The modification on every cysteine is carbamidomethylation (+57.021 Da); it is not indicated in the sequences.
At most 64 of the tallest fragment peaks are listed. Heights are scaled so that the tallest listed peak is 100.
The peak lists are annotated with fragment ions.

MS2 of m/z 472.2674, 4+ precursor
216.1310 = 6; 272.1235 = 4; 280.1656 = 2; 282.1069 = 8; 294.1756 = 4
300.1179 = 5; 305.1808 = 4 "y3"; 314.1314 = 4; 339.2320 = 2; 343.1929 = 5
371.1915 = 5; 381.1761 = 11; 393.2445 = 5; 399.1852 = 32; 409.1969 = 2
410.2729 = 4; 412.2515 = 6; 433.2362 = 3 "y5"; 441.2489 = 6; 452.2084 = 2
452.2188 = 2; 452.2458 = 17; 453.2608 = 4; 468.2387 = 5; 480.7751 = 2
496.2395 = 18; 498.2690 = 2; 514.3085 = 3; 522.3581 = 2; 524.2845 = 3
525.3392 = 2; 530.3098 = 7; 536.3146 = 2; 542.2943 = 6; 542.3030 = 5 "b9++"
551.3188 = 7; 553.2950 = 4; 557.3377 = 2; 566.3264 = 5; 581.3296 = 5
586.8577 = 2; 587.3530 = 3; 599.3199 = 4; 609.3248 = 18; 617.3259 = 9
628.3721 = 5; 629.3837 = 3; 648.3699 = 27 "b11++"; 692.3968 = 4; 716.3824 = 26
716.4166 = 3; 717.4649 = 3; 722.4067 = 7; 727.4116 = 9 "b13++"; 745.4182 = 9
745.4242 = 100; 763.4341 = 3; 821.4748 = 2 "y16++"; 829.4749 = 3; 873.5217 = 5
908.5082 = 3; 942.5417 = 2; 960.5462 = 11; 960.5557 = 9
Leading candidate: LMARQRPVMLVGTAGTGK [high, 90%]
Elemental formula: C80H144N26O22S2 | Intensity explained: 10% | Taxon: Homo sapiens | Observed mass: 1885.040 Da

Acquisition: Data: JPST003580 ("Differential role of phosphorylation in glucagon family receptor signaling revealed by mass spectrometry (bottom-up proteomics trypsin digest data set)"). Sample: Homo sapiens. The study asks which C-terminal tail residues of glucagon-family class B1 GPCRs (GCGR, GIPR, GLP-1R) become phosphorylated after agonist stimulation. In this bottom-up dataset, HEK293-derived cells transiently expressing FLAG-tagged GCGR or GIPR were stimulated for 10 min with 1 µM native peptide agonist or DMSO vehicle. In a further GCGR experiment, cells were treated with a biotinylated agonist or antagonist and the receptor was enriched on streptavidin. Receptors were immunoprecipitated or enriched and digested with trypsin for phosphopeptide quantification. Sample details: strain: FreeStyle 293-F; material: cells; treatment: biotinylated GCGR agonist; dose: 1 µM; time: 10 min. Proteins were cut into peptides with trypsin.